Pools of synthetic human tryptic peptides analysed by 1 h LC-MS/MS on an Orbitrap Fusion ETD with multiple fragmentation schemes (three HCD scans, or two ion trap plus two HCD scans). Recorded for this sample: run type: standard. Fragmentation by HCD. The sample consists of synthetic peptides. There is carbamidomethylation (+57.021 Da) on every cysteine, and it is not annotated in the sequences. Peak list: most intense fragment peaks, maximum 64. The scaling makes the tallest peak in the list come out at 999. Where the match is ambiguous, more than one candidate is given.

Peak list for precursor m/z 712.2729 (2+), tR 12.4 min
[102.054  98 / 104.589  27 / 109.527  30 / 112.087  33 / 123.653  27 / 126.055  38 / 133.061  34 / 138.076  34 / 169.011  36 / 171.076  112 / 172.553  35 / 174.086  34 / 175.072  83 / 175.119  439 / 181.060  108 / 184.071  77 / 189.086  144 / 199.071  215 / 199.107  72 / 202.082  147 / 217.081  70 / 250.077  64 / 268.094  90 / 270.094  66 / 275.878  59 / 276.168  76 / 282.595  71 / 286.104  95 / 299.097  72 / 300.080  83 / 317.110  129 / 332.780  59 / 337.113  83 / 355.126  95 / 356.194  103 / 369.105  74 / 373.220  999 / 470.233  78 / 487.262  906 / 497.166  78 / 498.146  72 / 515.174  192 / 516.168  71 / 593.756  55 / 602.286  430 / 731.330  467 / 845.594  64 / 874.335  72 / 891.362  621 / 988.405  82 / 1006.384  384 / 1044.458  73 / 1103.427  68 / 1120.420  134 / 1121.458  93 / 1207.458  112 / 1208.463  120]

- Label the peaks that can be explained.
  373.220 (y3+), 487.262 (y4+), 891.362 (y7+), 731.330 (y6+), 175.119 (y1+), 602.286 (y5+), 1006.384 (y8+), 199.071 (b2-H2O+), 515.174 (b5-H2O+), 202.082 (int(SN)), 189.086 (a2+), 1120.420 (y9+), 317.110 (int(SND)), 1208.463 (y10+ isotope), 1207.458 (y10+), 356.194 (y3-NH3+), 102.054 (a1+), 286.104 (b3-H2O+), 175.072 (int(SS)), 470.233 (y4-NH3+), 184.071 (int(SN-H2O)), 276.168 (y2+), 199.107 (int(PT)), 874.335 (y7-NH3+), 299.097 (int(SND-H2O)), 217.081 (b2+), 174.086 (int(SN-CO)), 112.087 (immonium R-NH3)

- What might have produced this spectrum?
  ESSNDCEDNPTR
Reliability: 0.99
Next best: n/a

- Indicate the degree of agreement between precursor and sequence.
  With a calculated m/z of 712.2732, the error comes to -0.4 ppm.

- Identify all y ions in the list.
  y1, y2, y3, y4, y5, y6, y7, y8, y9 and y10.

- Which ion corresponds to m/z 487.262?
  You are looking at y4+ at m/z 487.262, which corresponds to the last 4 residues (NPTR), charge 1+.